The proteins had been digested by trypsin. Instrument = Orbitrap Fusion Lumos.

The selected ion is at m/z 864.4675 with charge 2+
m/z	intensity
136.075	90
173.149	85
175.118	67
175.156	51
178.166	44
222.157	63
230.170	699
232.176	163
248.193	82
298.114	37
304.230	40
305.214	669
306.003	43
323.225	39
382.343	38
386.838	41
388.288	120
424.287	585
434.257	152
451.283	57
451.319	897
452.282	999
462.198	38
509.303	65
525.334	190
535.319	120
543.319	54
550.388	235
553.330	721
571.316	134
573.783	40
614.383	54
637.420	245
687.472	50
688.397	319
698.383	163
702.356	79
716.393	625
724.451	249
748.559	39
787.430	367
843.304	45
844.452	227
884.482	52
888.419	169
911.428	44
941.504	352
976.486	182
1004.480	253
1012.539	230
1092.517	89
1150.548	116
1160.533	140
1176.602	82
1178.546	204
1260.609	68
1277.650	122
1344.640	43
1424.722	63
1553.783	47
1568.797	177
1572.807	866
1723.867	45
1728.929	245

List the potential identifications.
(tmtpro)-FTYAGC(cam)SSVK(tmtpro) (99%)

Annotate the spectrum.
y1	451.319
y2	550.388
y3	637.420
y4	724.451
y5	884.482
y6	941.504
y7	1012.539
b1	452.282
b2	553.330
b3	716.393
b4	787.430
b5	844.452
b6	1004.480
b8	1178.546
b2-H2O	535.319
b3-H2O	698.383
b8-H2O	1160.533
a1	424.287
a2	525.334
a3	688.397
a6	976.486
a8	1150.548
imm Y	136.075
tag ion	305.214

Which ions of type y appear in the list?
y1, y2, y3, y4, y5, y6 and y7.

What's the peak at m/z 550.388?
You are looking at y2 at m/z 550.388, which corresponds to the last 2 residues (VK), charge 1+.

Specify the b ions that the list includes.
b1, b2, b3, b4, b5, b6 and b8.